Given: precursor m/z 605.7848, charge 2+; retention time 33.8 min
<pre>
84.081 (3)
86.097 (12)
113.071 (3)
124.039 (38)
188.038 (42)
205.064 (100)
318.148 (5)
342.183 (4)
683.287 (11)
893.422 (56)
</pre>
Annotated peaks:
205.064	b2
893.422	y8
86.097	imm. L/I
683.287	y6
318.148	b3
84.081	imm. K-NH3
Best candidate: GM[+15.9949]IPLGSC[+57.0215]TMK - high
Modifications: oxidation on M2 and carbamidomethylation on C8 | Elemental formula: C49H87N13O16S3 | Monoisotopic mass: 1209.5556 Da | Error: -0.4 ppm | Bond coverage: 3 of 10 | Neutral mass: 1209.555 Da | Order not shown by the fragments: G1-M2, P4-L5, G6-K11

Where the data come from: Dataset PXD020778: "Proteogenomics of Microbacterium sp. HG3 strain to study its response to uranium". The material is from Microbacterium sp. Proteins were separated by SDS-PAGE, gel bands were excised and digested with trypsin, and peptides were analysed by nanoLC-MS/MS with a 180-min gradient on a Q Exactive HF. Sample conditions: strain: HG3. Protease used: trypsin. The instrument used was Q Exactive HF.